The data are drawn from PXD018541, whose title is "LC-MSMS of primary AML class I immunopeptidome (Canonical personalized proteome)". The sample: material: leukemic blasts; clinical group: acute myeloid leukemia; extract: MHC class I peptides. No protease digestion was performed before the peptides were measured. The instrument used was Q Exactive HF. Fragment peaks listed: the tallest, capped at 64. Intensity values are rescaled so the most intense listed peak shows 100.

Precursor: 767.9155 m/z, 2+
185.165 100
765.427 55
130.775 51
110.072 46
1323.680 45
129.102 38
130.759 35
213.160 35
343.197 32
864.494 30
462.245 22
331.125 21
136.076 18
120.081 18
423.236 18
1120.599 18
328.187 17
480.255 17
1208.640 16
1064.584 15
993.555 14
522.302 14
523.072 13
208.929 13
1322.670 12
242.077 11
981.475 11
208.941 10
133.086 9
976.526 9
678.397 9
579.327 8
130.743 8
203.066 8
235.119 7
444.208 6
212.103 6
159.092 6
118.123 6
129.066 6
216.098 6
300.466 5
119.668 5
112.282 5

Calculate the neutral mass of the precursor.
Take the m/z, subtract 1.00728, multiply what remains by 2, and you get 1533.816 Da.

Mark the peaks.
343.197  y3 +PNL
480.255  y4 +H
579.327  y5 +V
678.397  y6 +V
765.427  y7 +S
864.494  y8 +V
1120.599  y11 +GAQ
1322.670  y13 +DS
213.160  b2 +LV
328.187  b3 +D
462.245  y4-H2O
185.165  a2
129.066  internal GA
203.066  internal DS
212.103  internal PN
216.098  internal SGA
235.119  internal HP
331.125  internal DSGA
423.236  internal SVVH
110.072  immonium H

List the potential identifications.
LVDSGAQVSVVHPNL
How sure: confident, 99%

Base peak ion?
m/z 185.165 is due to a2, that is, the first 2 residues (LV), charge 1+, minus CO.

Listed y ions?
y3, y4, y5, y6, y7, y8, y11 and y13.

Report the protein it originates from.
Retroviral-like aspartic protease 1 (ASPRV1, Q53RT3), residues 210 to 224.

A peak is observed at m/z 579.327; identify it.
Ion: y5. m/z: 579.327. Corresponds to the last 5 residues (VHPNL), charge 1+.